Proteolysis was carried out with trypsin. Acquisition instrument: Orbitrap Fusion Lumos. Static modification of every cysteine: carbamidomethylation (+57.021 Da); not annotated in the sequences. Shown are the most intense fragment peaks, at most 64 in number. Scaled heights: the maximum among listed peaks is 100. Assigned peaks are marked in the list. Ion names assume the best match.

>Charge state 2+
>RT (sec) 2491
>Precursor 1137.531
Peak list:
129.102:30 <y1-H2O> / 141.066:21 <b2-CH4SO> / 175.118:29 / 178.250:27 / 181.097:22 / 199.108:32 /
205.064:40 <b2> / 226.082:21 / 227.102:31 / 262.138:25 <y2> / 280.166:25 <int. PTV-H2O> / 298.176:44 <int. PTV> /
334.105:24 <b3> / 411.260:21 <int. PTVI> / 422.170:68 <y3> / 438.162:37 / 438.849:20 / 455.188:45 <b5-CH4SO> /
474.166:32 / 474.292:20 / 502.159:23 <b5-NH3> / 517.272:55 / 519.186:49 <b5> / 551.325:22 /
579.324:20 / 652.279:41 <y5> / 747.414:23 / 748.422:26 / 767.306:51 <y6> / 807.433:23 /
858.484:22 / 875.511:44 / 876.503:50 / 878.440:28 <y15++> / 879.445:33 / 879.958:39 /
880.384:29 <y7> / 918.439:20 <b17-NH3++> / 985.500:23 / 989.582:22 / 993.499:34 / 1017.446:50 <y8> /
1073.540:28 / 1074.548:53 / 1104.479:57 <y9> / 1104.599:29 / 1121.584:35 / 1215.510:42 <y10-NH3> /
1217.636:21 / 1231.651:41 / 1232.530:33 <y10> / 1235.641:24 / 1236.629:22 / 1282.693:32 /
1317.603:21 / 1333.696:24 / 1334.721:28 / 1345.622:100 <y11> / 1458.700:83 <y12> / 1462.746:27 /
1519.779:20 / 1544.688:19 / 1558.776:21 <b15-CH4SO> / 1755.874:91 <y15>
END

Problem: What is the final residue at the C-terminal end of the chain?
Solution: Lysine, symbol K.

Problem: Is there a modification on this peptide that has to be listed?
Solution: Yes, this peptide carries oxidation on M2.

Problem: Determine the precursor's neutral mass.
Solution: The expression (m/z − 1.00728) × 2 evaluates to 2273.047 Da.

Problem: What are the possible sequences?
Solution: GM(+15.99)ENAPTVILQSHIDMVCDK - 99%

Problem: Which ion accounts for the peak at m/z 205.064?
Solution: Identity of m/z 205.064: b2 - the first 2 residues (GM), charge 1+.

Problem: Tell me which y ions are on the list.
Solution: y2, y3, y5, y6, y7, y8, y9, y10, y11, y12 and y15.